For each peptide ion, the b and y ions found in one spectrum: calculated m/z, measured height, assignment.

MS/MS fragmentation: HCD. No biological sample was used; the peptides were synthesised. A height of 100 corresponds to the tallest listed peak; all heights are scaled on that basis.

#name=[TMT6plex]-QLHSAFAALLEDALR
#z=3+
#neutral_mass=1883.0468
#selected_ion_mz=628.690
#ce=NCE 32
mz,norm. int.,ion
120.081,5,F immonium
175.119,7,y1
288.203,2,y2
304.690,33,b3^2
348.206,57,b4^2
358.229,5,b1
358.701,1,y6^2
359.240,18,y3
383.724,76,b5^2
457.258,76,b6^2
471.313,17,b2
474.267,15,y4
492.777,100,b7^2
528.295,86,b8^2
584.837,14,b9^2
603.310,41,y5
608.372,12,b3
641.379,2,b10^2
695.404,4,b4
705.901,1,b11^2
716.394,62,y6
763.414,2,b12^2
763.920,2,y14^2
766.441,8,b5
829.478,44,y7
900.515,51,y8
913.509,4,b6
971.552,39,y9
984.546,3,b7
1055.583,4,b8
1118.620,25,y10
1168.668,1,b9
1189.658,8,y11
1276.690,6,y12
//

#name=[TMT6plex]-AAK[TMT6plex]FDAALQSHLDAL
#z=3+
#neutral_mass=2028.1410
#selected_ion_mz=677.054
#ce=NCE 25
mz,norm. int.,ion
203.139,9,y2
301.207,3,b1
431.250,6,y4
496.302,100,b5^2
531.821,9,b6^2
567.340,37,b7^2
568.309,12,y5
623.882,41,b8^2
655.341,19,y6
687.911,81,b9^2
731.427,75,b10^2
799.956,22,b11^2
1038.558,12,y10
//

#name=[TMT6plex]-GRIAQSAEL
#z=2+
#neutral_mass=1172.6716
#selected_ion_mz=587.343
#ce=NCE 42
mz,norm. int.,ion
132.102,53,y1
261.145,6,y2
287.192,7,b1
314.211,39,b4^2
378.240,51,b5^2
421.756,100,b6^2
457.274,60,b7^2
521.796,82,b8^2
556.377,7,b3
627.414,24,b4
755.473,16,b5
913.542,18,b7
1042.584,10,b8
//

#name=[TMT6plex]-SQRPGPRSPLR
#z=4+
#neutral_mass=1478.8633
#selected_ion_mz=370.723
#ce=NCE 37
mz,norm. int.,ion
175.119,100,y1
193.132,17,y3^2
236.648,2,y4^2
288.203,22,y2
293.843,4,y8^3
301.185,41,b3^2
317.202,27,b1
336.868,33,b7^3
349.711,4,b4^2
363.224,20,y6^2
365.879,11,b8^3
378.222,66,b5^2
385.256,52,y3
388.563,6,y10^3
391.735,31,y7^2
398.230,5,b9^3
426.748,4,b6^2
435.924,5,b10^3
440.262,96,y8^2
445.261,30,b2
472.288,32,y4
//

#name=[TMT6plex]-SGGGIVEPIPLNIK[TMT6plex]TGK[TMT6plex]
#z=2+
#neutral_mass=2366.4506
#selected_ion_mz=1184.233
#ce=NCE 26
mz,norm. int.,ion
317.202,8,b1
374.224,4,b2
376.276,7,y1
431.245,4,b3
433.297,10,y2
488.267,12,b4
534.345,13,y3
601.351,39,b5
664.937,25,y8^2
700.419,47,b6
770.005,22,y10^2
829.462,100,b7
834.527,7,y11^2
884.061,7,y12^2
891.603,23,y4
917.564,13,b14^2
926.514,15,b8
940.603,2,y13^2
968.088,8,b15^2
969.114,2,y14^2
996.598,5,b16^2
997.624,2,y15^2
1004.687,11,y5
1026.135,7,y16^2
1039.599,66,b9
1118.730,13,y6
1136.651,1,b10
1231.814,3,y7
1249.735,7,b11
1328.867,100,y8
1363.778,8,b12
1441.951,4,y9
1476.862,7,b13
1539.003,64,y10
1668.046,19,y11
1767.114,12,y12
1834.120,4,b14
1880.198,2,y13
1935.168,2,b15
1937.220,1,y14
1992.189,1,b16
1994.241,1,y15
//

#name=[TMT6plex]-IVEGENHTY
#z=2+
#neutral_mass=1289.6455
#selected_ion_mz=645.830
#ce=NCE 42
mz,norm. int.,ion
182.081,10,y1
283.129,6,y2
343.254,76,b1
420.188,2,y3
442.323,48,b2
504.769,5,b7^2
555.293,3,b8^2
571.365,57,b3
628.387,41,b4
757.429,100,b5
871.472,92,b6
//

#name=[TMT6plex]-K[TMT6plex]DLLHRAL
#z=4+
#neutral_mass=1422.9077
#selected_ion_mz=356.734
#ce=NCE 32
mz,norm. int.,ion
248.653,6,y4^2
294.218,4,b1^2
305.195,1,y5^2
351.731,100,b2^2
359.240,8,y3
407.933,1,b6^3
408.273,25,b3^2
464.815,6,b4^2
496.299,25,y4
533.345,1,b5^2
609.383,4,y5
//